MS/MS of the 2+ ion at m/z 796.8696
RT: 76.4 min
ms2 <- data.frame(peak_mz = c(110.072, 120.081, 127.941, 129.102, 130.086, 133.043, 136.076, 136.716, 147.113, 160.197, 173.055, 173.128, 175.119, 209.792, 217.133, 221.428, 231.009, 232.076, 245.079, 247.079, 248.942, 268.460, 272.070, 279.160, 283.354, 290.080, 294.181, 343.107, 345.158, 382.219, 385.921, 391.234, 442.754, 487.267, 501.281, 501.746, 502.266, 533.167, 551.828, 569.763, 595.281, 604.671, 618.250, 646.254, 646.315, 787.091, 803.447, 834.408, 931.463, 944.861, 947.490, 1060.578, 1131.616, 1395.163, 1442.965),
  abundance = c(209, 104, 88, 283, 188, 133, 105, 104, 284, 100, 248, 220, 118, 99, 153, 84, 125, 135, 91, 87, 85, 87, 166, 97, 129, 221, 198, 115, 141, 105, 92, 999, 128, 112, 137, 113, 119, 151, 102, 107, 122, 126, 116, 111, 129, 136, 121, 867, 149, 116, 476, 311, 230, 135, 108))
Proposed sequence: GDEC(cam)ALLNNSQPFK 99%
Modifications: carbamidomethylation on C4
Molecular formula: C67H105N19O24S
Precursor mass error: -3.4 ppm
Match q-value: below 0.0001
Order not fixed by the main ion series: G1-D2, E3-C4, N8-Q11
Explained peaks: 120.081 is F immonium | 129.102 is y1-H2O | 130.086 is y1-NH3 | 133.043 is C(cam) immonium | 147.113 is y1 | 173.055 is b2 | 232.076 is C(cam)A internal | 245.079 is DE internal | 272.070 is EC(cam)-H2O internal | 290.080 is EC(cam) internal | 294.181 is y2 | 345.158 is C(cam)AL internal | 391.234 is y3 | 501.281 is y4-H2O | 502.266 is y4-NH3 | 533.167 is b5 | 646.254 is b6 | 834.408 is y7 | 947.490 is y8 | 1060.578 is y9 | 1131.616 is y10

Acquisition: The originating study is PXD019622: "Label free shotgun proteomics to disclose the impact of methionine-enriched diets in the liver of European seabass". Sample origin: Dicentrarchus labrax. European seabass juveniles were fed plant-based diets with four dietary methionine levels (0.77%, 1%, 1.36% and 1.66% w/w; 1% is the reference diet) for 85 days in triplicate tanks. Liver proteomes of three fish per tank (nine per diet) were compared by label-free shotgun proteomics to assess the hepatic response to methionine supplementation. The sample: material: liver; time: 85 days of feeding. Proteolysis: trypsin. MS instrument: Q Exactive.